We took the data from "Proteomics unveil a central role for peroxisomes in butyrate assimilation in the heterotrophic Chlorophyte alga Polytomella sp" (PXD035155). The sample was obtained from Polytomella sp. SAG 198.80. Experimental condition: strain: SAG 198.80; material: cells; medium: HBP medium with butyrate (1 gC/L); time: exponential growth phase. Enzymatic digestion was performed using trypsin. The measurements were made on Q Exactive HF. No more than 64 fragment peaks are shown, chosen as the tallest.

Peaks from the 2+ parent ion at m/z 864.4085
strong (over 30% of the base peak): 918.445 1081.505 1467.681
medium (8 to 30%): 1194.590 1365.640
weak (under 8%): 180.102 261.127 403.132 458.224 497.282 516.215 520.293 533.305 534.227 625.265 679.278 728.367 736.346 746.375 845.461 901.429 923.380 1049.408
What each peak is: 533.305 [y5]; 918.445 [y8]; 1081.505 [y9]; 1194.590 [y10]; 1467.681 [y13]; 261.127 [b2]; 534.227 [b5]; 901.429 [y8-NH3]; 516.215 [b5-H2O]; 746.375 [b7-CH4SO]
Putative peptide: LM(+15.99)TGDLYPC(+57.02)QGTVTR (prob. 0.90)
PTMs: oxidation on M2 and carbamidomethylation on C9
Elemental formula: C72H118N20O25S2
Precursor mass error: +0.3 ppm
Explained intensity: 85%
Backbone bonds with an ion: 5 of 14
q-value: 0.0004
Protein: ABC transporter domain-containing protein (PPAR00522_LOCUS490, A0A7S0UP19)
Protein positions: 418-432
Precursor neutral mass: 1726.802 Da
Residues the ladder does not order: L1-M2, T3-D5, P8-Q10, G11-R15